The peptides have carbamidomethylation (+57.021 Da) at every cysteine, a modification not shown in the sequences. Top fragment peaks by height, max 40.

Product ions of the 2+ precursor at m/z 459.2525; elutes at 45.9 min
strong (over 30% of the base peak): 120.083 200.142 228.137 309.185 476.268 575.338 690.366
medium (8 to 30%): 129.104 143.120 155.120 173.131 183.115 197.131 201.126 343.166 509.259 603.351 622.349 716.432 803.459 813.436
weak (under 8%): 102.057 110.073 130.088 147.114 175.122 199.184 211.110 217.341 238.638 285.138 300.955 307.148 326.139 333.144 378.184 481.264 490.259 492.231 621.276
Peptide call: NLDVPGFR
Chance of being right: 98%
Elemental formula: C41H64N12O12 | Error: +15.0 ppm | Explained intensity: 57% | Bonds covered: 5 of 7 | From protein: Trigger factor (tig, A0A4R9CHU2) | Species: Carnobacterium divergens
Identified fragments:
m/z 200.142: a2
m/z 476.268: y4
m/z 690.366: y6
m/z 575.338: y5
m/z 120.083: immonium F
m/z 228.137: b2
m/z 343.166: b3
m/z 803.459: y7
m/z 197.131: int. VP
m/z 238.638: y4++
m/z 175.122: y1
m/z 211.110: b2-NH3
m/z 326.139: b3-NH3

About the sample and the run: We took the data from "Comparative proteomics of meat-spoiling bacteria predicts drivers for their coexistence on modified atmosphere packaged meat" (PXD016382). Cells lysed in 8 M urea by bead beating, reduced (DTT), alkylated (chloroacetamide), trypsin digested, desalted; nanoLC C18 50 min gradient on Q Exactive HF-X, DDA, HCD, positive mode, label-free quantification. Recorded for this sample: material: bacterial cells; medium: meat simulation medium; time: exponential growth phase. The peptides come from proteins digested with trypsin. Fragment spectra were generated by HCD and measured on Q Exactive HF-X.